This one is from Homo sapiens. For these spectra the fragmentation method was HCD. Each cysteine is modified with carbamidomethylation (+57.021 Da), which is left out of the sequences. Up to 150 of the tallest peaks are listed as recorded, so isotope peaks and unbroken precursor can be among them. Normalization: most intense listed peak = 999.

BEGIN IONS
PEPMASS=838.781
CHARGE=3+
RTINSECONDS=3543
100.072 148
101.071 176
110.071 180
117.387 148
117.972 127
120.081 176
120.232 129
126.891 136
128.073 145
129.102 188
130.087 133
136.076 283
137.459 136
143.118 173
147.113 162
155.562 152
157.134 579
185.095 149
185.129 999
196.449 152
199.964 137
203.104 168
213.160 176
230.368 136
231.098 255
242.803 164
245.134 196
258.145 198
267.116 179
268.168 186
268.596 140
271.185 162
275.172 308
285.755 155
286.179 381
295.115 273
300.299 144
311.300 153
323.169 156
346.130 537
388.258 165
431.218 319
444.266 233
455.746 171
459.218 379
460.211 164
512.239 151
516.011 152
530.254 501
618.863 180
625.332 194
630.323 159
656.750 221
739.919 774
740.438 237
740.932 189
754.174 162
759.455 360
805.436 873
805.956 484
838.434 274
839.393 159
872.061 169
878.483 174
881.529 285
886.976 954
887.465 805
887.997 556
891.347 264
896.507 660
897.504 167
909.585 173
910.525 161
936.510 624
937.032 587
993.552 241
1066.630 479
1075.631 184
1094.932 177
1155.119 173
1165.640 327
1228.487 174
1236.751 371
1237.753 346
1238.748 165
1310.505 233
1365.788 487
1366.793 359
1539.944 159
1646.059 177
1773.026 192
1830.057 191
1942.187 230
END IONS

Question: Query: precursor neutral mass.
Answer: 2513.321 Da, i.e. (m/z − 1.00728) × 3.

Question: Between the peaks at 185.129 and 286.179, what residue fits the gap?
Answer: The gap equals 101.050 and corresponds to threonine (T), which has a residue mass of 101.048.

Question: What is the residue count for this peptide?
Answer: 23 residues long.

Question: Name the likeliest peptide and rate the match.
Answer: LATEDLVYMLEGLGIHTGVNLQK [99%]

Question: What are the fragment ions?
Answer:
185.129	b2
886.976	y16++
805.436	y15++
887.465	b8-H2O
739.919	y14++
896.507	y8
936.510	y17++
157.134	a2
530.254	b5
286.179	b3
275.172	y2
136.076	Imm-Y
258.145	y2-NH3
625.332	b6-H2O
129.102	y1-H2O
268.168	b3-H2O
110.071	Imm-H
618.863	y12++
101.071	Imm-Q
878.483	y8-H2O
897.504	y8 13C
388.258	y3
147.113	y1
512.239	b5-H2O
130.087	y1-NH3

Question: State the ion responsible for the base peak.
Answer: Identity of m/z 185.129: b2 - the first 2 residues (LA), charge 1+.